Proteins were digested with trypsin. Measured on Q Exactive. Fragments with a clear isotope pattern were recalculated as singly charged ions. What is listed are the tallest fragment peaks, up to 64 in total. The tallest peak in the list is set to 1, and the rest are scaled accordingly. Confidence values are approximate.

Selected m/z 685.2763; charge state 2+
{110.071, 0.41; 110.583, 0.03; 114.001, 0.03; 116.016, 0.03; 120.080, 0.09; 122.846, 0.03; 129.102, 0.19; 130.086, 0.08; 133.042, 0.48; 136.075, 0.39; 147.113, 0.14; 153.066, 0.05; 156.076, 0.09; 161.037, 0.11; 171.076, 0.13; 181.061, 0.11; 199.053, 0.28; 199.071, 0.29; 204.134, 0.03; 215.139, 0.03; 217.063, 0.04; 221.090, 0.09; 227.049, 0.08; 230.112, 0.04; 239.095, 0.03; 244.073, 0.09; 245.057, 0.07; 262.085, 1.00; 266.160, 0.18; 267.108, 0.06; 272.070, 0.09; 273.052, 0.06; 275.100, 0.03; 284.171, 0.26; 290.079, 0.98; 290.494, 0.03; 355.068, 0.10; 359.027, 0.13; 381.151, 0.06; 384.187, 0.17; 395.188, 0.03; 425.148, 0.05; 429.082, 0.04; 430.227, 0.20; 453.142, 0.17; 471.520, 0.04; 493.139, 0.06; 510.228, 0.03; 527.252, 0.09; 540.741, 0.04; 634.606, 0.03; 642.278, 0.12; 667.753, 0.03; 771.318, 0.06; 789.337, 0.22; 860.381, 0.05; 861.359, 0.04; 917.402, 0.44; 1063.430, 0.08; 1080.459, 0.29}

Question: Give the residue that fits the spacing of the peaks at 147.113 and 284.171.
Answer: The difference is 137.058, which corresponds to histidine (H), residue mass 137.059.

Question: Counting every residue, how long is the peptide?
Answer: Its length is 11 residues.

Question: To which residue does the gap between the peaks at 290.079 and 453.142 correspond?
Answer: Peak-to-peak difference 163.063; matches tyrosine (Y), residue mass 163.063.

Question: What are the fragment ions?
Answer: {"147.11": "y1", "284.17": "y2", "527.25": "y4", "642.28": "y5", "789.34": "y6", "860.38": "y7", "917.40": "y8", "1080.46": "y9", "540.74": "y9^2", "290.08": "b2", "453.14": "b3", "129.10": "y1-18", "130.09": "y1-17", "266.16": "y2-18", "510.23": "y4-17", "1063.43": "y9-17", "272.07": "b2-18", "133.04": "a1", "262.09": "a2", "425.15": "a3", "221.09": "int. YG", "267.11": "int. EH", "381.15": "int. NEH", "110.07": "imm H", "120.08": "imm F", "136.08": "imm Y"}

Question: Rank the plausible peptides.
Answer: C[+57.0215]EYGAFDNEHK, 99%

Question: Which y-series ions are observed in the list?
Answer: y1, y2, y4, y5, y6, y7, y8 and y9.

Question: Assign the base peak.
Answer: The peak at m/z 262.085 belongs to a2, i.e. the first 2 residues (CE), charge 1+, minus CO.